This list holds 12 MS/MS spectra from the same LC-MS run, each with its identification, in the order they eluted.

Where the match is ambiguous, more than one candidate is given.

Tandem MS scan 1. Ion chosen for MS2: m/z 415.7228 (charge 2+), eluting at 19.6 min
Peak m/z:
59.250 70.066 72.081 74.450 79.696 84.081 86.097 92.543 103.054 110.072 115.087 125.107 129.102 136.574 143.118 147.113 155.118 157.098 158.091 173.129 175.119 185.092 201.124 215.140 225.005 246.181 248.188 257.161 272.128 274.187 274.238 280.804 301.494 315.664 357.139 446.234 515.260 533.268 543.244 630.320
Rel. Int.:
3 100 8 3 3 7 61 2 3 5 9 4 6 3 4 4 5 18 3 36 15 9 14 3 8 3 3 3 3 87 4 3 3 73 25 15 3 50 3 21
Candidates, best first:
1. LSPSGDVR (prob. 0.99)
Calculated mass: 829.4294 Da
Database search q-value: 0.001
Residues the ladder does not order: L1-S2, G5-D6
What each peak is: 175.12 is y1; 274.19 is y2; 446.23 is y4; 533.27 is y5; 630.32 is y6; 315.66 is y6 2+; 201.12 is b2; 158.09 is y1-NH3; 257.16 is y2-NH3; 515.26 is y5-H2O; 173.13 is a2; 157.10 is internal SP-CO; 185.09 is internal SP; 357.14 is internal PSGD; 70.07 is P immonium; 72.08 is V immonium; 86.10 is L/I immonium

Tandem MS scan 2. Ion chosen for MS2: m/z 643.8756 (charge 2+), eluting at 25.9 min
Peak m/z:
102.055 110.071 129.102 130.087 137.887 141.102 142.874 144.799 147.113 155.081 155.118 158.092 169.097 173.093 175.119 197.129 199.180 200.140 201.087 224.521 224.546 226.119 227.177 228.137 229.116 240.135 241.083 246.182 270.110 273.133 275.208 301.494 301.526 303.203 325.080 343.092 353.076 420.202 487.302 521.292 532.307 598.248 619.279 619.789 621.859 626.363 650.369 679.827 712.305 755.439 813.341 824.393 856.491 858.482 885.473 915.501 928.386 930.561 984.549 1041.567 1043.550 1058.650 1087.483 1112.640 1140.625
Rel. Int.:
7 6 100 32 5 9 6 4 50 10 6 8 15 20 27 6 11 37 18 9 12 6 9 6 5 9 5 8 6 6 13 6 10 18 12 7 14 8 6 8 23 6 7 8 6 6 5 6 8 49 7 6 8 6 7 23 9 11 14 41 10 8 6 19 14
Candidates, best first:
1. IIRGSLDTQGVK (prob. 0.99)
Calculated mass: 1285.7354 Da
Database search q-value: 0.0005
Residues the ladder does not order: R3-D7
What each peak is: 147.11 is y1; 246.18 is y2; 303.20 is y3; 532.31 is y5; 227.18 is b2; 755.44 is b7; 856.49 is b8; 984.55 is b9; 1041.57 is b10; 521.29 is b10 2+; 1140.63 is b11; 129.10 is y1-H2O; 130.09 is y1-NH3; 1043.55 is y10-NH3; 199.18 is a2; 1112.64 is a11

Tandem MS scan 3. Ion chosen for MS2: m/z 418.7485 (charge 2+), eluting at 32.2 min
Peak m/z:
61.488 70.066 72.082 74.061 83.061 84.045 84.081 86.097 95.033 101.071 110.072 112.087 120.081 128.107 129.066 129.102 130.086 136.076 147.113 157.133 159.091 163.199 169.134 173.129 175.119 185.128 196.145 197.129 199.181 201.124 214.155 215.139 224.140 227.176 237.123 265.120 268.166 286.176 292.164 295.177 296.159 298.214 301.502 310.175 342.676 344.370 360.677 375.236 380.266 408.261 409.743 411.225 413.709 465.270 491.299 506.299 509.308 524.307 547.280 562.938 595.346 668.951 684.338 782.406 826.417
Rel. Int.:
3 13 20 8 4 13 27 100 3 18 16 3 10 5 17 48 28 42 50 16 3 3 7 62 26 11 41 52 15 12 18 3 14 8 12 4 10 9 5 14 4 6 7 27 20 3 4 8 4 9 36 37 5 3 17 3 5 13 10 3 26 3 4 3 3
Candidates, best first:
1. QIALTYK (prob. 0.99)
Calculated mass: 835.4804 Da
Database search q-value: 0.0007
Residues the ladder does not order: Q1-I2
What each peak is: 147.11 is y1; 310.18 is y2; 411.23 is y3; 524.31 is y4; 595.35 is y5; 129.10 is y1-H2O; 130.09 is y1-NH3; 292.16 is y2-H2O; 506.30 is y4-H2O; 224.14 is b2-H2O; 295.18 is b3-H2O; 296.16 is b3-NH3; 408.26 is b4-H2O; 509.31 is b5-H2O; 101.07 is a1; 214.16 is a2; 409.74 is precursor-H2O 2+; 157.13 is internal IA-CO; 185.13 is internal IA; 197.13 is internal LT-H2O; 215.14 is internal LT; 237.12 is internal TY-CO; 265.12 is internal TY; 268.17 is internal ALT-H2O; 286.18 is internal ALT; 298.21 is internal IAL; 74.06 is T immonium; 84.05 is Q-NH3 immonium; 84.08 is K-NH3 immonium; 86.10 is L/I immonium; 136.08 is Y immonium

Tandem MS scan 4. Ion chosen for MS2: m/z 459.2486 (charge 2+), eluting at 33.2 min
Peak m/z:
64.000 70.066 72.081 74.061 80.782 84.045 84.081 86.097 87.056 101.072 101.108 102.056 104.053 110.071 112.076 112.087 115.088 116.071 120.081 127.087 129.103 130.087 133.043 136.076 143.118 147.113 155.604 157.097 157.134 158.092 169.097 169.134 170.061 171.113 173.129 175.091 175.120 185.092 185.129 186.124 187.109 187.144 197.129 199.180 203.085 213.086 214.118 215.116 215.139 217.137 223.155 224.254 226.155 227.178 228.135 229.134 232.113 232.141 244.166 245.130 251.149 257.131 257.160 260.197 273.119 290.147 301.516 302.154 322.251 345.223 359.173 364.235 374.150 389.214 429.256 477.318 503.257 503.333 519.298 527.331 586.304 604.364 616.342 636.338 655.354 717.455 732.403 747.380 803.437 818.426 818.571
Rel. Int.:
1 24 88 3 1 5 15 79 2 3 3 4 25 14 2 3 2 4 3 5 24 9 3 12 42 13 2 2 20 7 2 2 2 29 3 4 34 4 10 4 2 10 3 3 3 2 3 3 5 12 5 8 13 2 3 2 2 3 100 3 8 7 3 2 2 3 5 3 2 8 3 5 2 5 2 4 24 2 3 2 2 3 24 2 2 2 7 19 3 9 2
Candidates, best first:
1. VAMLNVDR (prob. 0.99)
Calculated mass: 916.4800 Da
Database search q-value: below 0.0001
Residues the ladder does not order: none
What each peak is: 175.12 is y1; 290.15 is y2; 389.21 is y3; 503.26 is y4; 616.34 is y5; 747.38 is y6; 818.43 is y7; 171.11 is b2; 302.15 is b3; 158.09 is y1-NH3; 273.12 is y2-NH3; 143.12 is a2; 175.09 is internal AM-CO; 186.12 is internal NV-CO; 203.09 is internal AM; 214.12 is internal NV; 228.14 is internal LN; 359.17 is internal MLN; 72.08 is V immonium; 86.10 is L/I immonium; 87.06 is N immonium; 104.05 is M immonium; 112.09 is R-NH3 immonium

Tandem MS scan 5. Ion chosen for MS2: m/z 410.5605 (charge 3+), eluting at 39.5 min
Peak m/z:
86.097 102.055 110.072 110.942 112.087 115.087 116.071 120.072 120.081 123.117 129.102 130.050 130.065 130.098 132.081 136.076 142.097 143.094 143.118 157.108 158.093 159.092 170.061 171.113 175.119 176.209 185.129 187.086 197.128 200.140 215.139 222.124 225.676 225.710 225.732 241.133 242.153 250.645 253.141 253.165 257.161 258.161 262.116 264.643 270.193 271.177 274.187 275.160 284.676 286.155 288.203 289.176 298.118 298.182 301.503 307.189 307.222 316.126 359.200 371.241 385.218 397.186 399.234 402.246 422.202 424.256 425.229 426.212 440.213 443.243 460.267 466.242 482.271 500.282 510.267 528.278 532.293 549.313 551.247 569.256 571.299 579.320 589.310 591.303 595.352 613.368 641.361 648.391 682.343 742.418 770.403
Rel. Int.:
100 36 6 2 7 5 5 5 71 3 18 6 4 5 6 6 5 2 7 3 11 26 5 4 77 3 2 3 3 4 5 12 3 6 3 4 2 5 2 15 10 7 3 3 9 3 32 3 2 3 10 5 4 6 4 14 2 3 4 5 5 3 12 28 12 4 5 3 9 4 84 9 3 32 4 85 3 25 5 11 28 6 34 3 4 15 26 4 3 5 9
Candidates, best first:
1. LREELEWVR (prob. 0.99)
Calculated mass: 1228.6564 Da
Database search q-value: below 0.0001
Residues the ladder does not order: L1-R2
What each peak is: 175.12 is y1; 274.19 is y2; 460.27 is y3; 589.31 is y4; 270.19 is b2; 399.23 is b3; 528.28 is b4; 264.64 is b4 2+; 641.36 is b5; 770.40 is b6; 157.11 is y1-H2O; 158.09 is y1-NH3; 257.16 is y2-NH3; 443.24 is y3-NH3; 222.12 is y3-NH3 2+; 571.30 is y4-H2O; 286.16 is y4-H2O 2+; 253.17 is b2-NH3; 510.27 is b4-H2O; 371.24 is a3; 500.28 is a4; 613.37 is a5; 86.10 is L/I immonium; 102.06 is E immonium; 112.09 is R-NH3 immonium; 159.09 is W immonium

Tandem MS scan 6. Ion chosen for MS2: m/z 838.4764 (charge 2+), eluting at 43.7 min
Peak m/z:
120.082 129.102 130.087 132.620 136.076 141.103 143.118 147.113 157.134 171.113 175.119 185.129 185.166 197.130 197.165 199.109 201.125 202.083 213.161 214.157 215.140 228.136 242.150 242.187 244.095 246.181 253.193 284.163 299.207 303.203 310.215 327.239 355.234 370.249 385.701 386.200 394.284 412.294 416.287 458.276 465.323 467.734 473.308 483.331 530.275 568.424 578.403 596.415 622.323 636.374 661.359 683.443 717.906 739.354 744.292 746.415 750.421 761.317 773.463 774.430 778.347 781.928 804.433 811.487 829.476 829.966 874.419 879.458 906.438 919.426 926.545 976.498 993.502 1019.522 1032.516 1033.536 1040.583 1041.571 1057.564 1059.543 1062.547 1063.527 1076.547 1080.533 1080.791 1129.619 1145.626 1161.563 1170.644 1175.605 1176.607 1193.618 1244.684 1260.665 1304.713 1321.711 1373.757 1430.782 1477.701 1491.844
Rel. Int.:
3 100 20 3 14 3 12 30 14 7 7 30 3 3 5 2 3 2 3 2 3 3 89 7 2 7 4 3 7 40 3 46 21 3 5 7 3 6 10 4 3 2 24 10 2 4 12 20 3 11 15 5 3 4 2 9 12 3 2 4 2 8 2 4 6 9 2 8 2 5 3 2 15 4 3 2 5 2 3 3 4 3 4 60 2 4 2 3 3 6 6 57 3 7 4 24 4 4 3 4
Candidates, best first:
1. LAGLKLSNENYGIGVK (prob. 0.99)
Calculated mass: 1674.9305 Da
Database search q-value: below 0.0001
Residues the ladder does not order: none
What each peak is: 147.11 is y1; 246.18 is y2; 303.20 is y3; 416.29 is y4; 473.31 is y5; 636.37 is y6; 750.42 is y7; 879.46 is y8; 993.50 is y9; 1080.53 is y10; 1193.62 is y11; 1321.71 is y12; 661.36 is y12 2+; 717.91 is y13 2+; 746.42 is y14 2+; 781.93 is y15 2+; 185.13 is b2; 242.15 is b3; 355.23 is b4; 483.33 is b5; 596.42 is b6; 683.44 is b7; 926.55 is b9; 1040.58 is b10; 1260.67 is b12; 1373.76 is b13; 1430.78 is b14; 129.10 is y1-H2O; 130.09 is y1-NH3; 1175.61 is y11-H2O; 1176.61 is y11-NH3; 465.32 is b5-H2O; 578.40 is b6-H2O; 622.32 is b12-NH3 2+; 157.13 is a2; 214.16 is a3; 327.24 is a4; 829.48 is precursor-H2O 2+; 829.97 is precursor-NH3 2+; 143.12 is internal GL-CO; 171.11 is internal GL; 201.13 is internal LS; 202.08 is internal SN; 228.14 is internal GIG; 242.19 is internal LK; 244.10 is internal NE; 299.21 is internal GLK; 370.25 is internal AGLK; 412.29 is internal GLKL; 136.08 is Y immonium

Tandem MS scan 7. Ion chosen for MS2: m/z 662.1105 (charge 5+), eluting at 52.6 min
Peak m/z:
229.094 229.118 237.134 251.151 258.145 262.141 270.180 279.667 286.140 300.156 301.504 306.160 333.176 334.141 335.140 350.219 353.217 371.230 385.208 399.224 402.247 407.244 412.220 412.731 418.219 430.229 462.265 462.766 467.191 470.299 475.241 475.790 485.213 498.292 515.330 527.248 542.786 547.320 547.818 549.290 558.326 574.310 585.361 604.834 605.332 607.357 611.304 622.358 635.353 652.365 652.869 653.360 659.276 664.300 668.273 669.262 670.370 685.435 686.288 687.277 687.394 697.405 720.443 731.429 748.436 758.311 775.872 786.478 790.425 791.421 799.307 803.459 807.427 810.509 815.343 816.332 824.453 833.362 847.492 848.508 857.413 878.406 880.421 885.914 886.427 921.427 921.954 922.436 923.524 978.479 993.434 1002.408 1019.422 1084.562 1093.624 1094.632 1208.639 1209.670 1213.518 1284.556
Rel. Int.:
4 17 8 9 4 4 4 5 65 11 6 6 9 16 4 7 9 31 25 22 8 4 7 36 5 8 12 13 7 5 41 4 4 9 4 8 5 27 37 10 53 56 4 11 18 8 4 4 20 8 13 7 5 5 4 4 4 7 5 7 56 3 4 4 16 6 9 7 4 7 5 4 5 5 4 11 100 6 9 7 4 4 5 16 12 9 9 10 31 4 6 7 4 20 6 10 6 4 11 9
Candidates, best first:
1. NNQQNSFWFADIAGYDDVHPEKGDPKADK (prob. 0.99)
Calculated mass: 3305.5014 Da
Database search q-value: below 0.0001
Residues the ladder does not order: N5-S6, F9-I12, D16-V18, P20-D24, P25-K26, D28-K29
What each peak is: 262.14 is y2; 333.18 is y3; 558.33 is y5; 279.67 is y5 2+; 1084.56 is y10; 542.79 is y10 2+; 611.30 is y11 2+; 775.87 is y14 2+; 857.41 is y15 2+; 885.91 is y16 2+; 921.43 is y17 2+; 229.09 is b2; 485.21 is b4; 686.29 is b6; 833.36 is b7; 1019.42 is b8; 467.19 is b4-H2O; 668.27 is b6-H2O; 669.26 is b6-NH3; 815.34 is b7-H2O; 816.33 is b7-NH3; 1002.41 is b8-NH3
Probably mixed in: IDGLVHLVGGWR, 2+, precursor 661.37. Ions: 229.12 is b2; 286.14 is b3; 399.22 is b4; 418.22 is y3; 475.24 is y4; 498.29 is b5; 574.31 is y5; 635.35 is b6; 687.39 is y6; 748.44 is b7; 824.45 is y7; 923.52 is y8; 1093.62 is y10

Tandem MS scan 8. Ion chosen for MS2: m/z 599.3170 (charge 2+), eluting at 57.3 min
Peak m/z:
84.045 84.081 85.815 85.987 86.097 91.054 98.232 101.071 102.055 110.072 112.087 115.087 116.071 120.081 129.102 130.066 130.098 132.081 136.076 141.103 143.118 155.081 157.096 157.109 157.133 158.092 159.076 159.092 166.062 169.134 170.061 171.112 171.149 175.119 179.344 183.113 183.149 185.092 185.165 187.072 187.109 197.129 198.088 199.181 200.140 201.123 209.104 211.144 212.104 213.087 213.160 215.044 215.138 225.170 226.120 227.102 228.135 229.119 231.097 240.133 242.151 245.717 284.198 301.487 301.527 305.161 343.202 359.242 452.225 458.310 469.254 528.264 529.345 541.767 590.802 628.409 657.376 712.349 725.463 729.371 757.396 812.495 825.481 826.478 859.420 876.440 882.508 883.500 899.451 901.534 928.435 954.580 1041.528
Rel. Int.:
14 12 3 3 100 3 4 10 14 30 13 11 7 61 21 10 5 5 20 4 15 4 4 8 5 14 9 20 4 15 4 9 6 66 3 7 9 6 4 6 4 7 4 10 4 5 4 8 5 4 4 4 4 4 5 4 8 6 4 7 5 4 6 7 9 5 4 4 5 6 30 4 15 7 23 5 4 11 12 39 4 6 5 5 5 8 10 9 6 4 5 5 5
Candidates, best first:
1. RLC(+57.02)LADFFR (prob. 0.98)
Calculated mass: 1196.6124 Da
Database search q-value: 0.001
Residues the ladder does not order: C3-D6
What each peak is: 175.12 is y1; 469.25 is y3; 928.44 is y7; 1041.53 is y8; 729.37 is b6; 876.44 is b7; 157.11 is y1-H2O; 158.09 is y1-NH3; 305.16 is y2-NH3; 452.23 is y3-NH3; 712.35 is b6-NH3; 859.42 is b7-NH3; 590.80 is precursor-NH3 2+; 86.10 is L/I immonium; 112.09 is R-NH3 immonium; 120.08 is F immonium

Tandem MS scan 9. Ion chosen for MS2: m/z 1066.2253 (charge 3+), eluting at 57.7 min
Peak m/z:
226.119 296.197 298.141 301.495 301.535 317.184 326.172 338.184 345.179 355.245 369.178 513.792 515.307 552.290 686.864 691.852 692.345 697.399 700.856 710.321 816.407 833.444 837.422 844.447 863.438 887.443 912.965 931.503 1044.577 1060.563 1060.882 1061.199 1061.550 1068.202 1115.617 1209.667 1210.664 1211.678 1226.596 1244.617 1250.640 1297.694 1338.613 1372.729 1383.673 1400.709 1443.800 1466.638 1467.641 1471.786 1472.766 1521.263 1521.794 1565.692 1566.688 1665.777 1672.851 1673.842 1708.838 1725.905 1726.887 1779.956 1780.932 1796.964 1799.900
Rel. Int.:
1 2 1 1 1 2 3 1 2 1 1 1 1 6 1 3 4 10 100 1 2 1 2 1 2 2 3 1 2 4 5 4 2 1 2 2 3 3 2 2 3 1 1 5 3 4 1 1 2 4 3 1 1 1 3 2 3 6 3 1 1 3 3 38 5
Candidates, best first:
1. RVVLNDFSLAQEVPLDPAEAQAGFNPSRR (prob. 0.90)
Calculated mass: 3195.6425 Da
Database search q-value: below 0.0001
Residues the ladder does not order: R1-V3, L4-D6, F7-S8, Q11-E12, P14-D16, P17-E19, A20-A22, G23-N25, P26-R29
What each peak is: 515.31 is y4; 833.44 is y7; 552.29 is y10 2+; 1400.71 is y13; 700.86 is y13 2+; 863.44 is y16 2+; 912.97 is y17 2+; 1250.64 is y23 2+; 355.25 is b3; 697.40 is b6; 931.50 is b8; 1044.58 is b9; 1115.62 is b10; 1372.73 is b12; 686.86 is b12 2+; 1471.79 is b13; 1796.96 is b16; 816.41 is y7-NH3; 887.44 is y8-NH3; 1383.67 is y13-NH3; 691.85 is y13-H2O 2+; 692.35 is y13-NH3 2+; 1708.84 is y16-NH3; 513.79 is b9-H2O 2+; 1779.96 is b16-NH3; 1443.80 is a13; 1060.56 is precursor-NH3 3+; 298.14 is internal PAE; 326.17 is internal EVP; 369.18 is internal PAEA

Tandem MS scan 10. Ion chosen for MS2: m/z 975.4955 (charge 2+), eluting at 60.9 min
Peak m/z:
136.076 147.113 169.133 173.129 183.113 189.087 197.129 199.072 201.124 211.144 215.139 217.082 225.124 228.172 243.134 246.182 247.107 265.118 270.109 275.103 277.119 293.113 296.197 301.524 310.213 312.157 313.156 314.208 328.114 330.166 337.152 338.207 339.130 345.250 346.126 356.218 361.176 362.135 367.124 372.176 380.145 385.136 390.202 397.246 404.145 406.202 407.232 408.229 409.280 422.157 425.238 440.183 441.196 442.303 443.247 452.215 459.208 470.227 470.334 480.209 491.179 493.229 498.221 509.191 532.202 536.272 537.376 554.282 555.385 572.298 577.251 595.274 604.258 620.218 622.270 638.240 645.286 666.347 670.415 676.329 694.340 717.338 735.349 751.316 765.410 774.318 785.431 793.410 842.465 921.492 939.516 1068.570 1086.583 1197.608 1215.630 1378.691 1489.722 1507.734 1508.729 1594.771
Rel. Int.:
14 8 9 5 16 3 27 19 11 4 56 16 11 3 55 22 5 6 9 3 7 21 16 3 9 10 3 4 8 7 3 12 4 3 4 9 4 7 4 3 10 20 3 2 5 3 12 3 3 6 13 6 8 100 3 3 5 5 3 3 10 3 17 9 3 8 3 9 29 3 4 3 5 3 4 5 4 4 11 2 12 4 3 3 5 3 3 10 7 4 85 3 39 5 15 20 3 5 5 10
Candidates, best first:
1. ELLSEYEFPGDDLPVVK (prob. 0.99)
Calculated mass: 1948.9670 Da
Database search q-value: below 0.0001
Residues the ladder does not order: E1-L2, G10-D11
What each peak is: 147.11 is y1; 246.18 is y2; 345.25 is y3; 442.30 is y4; 555.39 is y5; 670.42 is y6; 842.47 is y8; 939.52 is y9; 1086.58 is y10; 1215.63 is y11; 1378.69 is y12; 1507.73 is y13; 1594.77 is y14; 243.13 is b2; 356.22 is b3; 443.25 is b4; 572.30 is b5; 228.17 is y2-H2O; 1068.57 is y10-H2O; 1197.61 is y11-H2O; 1489.72 is y13-H2O; 225.12 is b2-H2O; 338.21 is b3-H2O; 425.24 is b4-H2O; 554.28 is b5-H2O; 215.14 is a2; 169.13 is internal PV-CO; 173.13 is internal LS-CO; 183.11 is internal LS-H2O; 189.09 is internal SE-CO; 197.13 is internal PV; 199.07 is internal SE-H2O; 201.12 is internal LS; 211.14 is internal LP; 217.08 is internal SE; 265.12 is internal EY-CO; 270.11 is internal PGD; 275.10 is internal EY-H2O; 277.12 is internal EF; 293.11 is internal EY; 296.20 is internal PVV; 310.21 is internal LPV; 312.16 is internal LSE-H2O; 314.21 is internal LLS; 330.17 is internal LSE; 362.14 is internal SEY-H2O; 380.15 is internal SEY; 385.14 is internal PGDD; 404.15 is internal EYE-H2O; 409.28 is internal LPVV; 422.16 is internal EYE; 440.18 is internal YEF; 441.20 is internal DDLP; 493.23 is internal LSEY; 498.22 is internal PGDDL; 509.19 is internal SEYE; 595.27 is internal PGDDLP; 136.08 is Y immonium; 1508.73 is y13 isotope

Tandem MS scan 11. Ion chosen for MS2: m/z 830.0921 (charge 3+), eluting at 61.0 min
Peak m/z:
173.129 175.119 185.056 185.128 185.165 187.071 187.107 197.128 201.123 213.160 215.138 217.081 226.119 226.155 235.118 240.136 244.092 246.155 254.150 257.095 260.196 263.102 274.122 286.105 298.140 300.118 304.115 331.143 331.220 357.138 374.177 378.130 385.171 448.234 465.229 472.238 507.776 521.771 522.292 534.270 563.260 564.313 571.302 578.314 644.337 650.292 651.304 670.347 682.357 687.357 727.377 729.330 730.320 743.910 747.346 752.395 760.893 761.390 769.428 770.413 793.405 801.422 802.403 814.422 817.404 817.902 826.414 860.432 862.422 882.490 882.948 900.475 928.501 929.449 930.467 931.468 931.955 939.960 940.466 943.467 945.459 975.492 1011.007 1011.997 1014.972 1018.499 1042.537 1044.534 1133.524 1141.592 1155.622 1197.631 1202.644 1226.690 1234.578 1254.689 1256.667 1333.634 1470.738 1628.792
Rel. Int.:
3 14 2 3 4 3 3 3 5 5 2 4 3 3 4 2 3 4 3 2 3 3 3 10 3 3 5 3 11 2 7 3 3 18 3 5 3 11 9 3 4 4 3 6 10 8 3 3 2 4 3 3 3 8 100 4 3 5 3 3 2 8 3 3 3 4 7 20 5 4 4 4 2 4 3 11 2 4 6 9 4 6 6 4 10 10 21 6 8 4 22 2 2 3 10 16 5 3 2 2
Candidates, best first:
1. IC(+57.02)GLDRIDVLVTDSALPSDMAAR (prob. 0.99)
Calculated mass: 2487.2461 Da
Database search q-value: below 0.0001
Residues the ladder does not order: I1-C2, L4-D8, M20-A21
What each peak is: 175.12 is y1; 246.16 is y2; 448.23 is y4; 563.26 is y5; 650.29 is y6; 747.35 is y7; 374.18 is y7 2+; 860.43 is y8; 931.47 is y9; 1018.50 is y10; 1133.52 is y11; 1234.58 is y12; 1333.63 is y13; 274.12 is b2; 331.14 is b3; 943.47 is b8; 472.24 is b8 2+; 1042.54 is b9; 521.77 is b9 2+; 1155.62 is b10; 578.31 is b10 2+; 1254.69 is b11; 729.33 is y7-H2O; 730.32 is y7-NH3; 727.38 is b13-NH3 2+; 1226.69 is a11; 173.13 is internal VT-CO; 185.13 is internal AL; 185.17 is internal VL-CO; 201.12 is internal VT; 213.16 is internal VL; 217.08 is internal TD; 286.11 is internal TDS-H2O; 300.12 is internal PSD; 304.12 is internal TDS

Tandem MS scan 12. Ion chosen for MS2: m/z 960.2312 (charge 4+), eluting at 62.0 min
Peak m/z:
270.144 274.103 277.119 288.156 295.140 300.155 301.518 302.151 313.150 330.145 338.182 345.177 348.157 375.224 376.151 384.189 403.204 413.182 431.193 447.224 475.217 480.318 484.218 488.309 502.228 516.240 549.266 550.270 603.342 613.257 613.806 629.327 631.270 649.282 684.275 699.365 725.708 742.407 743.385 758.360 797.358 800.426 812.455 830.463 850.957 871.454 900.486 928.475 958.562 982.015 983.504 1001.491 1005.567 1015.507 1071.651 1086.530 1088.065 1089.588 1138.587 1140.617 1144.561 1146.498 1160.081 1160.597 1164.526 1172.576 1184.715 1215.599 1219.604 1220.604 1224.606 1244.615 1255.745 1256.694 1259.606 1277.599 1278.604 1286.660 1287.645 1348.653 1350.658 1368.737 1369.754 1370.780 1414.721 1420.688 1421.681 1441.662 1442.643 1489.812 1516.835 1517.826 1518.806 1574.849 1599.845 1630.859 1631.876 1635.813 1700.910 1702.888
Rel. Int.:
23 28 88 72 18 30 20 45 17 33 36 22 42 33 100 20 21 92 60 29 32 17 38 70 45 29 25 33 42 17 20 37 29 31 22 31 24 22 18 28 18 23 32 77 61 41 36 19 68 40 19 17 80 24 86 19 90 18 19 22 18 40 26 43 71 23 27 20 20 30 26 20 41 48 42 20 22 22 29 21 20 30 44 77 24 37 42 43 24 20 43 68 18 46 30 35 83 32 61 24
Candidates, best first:
1. EFATAESGGKGEILEGSPDYVTNDDAIIKNLDLDLK (prob. 0.99)
Calculated mass: 3836.8844 Da
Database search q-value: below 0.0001
Residues the ladder does not order: E1-F2, T4-E6, S7-E12, G16-S17, P18-D19, N23-D24, N30-L31, D34-K36
What each peak is: 375.22 is y3; 488.31 is y4; 603.34 is y5; 830.46 is y7; 958.56 is y8; 1071.65 is y9; 1184.72 is y10; 1255.75 is y11; 1370.78 is y12; 1599.85 is y14; 800.43 is y14 2+; 1700.91 is y15; 850.96 is y15 2+; 900.49 is y16 2+; 982.02 is y17 2+; 1088.07 is y19 2+; 725.71 is y19 3+; 1160.08 is y21 2+; 1224.61 is y22 2+; 277.12 is b2; 348.16 is b3; 649.28 is b6; 1164.53 is b12; 1277.60 is b13; 812.46 is y7-H2O; 1215.60 is y22-H2O 2+; 330.15 is b3-H2O; 431.19 is b4-H2O; 502.23 is b5-H2O; 631.27 is b6-H2O; 1146.50 is b12-H2O; 1259.61 is b13-H2O; 274.10 is internal ESG; 300.16 is internal GEI; 376.15 is internal PDY; 475.22 is internal PDYV; 1278.60 is b13 isotope

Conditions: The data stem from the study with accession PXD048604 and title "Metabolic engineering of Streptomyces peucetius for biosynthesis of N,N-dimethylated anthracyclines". Sampled organism(s): Streptomyces peucetius subsp. caesius. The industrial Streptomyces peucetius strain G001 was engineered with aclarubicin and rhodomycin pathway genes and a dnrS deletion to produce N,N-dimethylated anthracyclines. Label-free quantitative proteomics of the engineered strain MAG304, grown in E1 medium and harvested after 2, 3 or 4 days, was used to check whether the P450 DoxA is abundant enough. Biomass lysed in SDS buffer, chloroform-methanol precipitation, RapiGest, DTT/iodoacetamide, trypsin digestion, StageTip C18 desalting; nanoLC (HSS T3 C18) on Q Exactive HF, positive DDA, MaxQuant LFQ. Proteins were proteolysed with trypsin. Fragmentation: HCD; instrument: Q Exactive HF.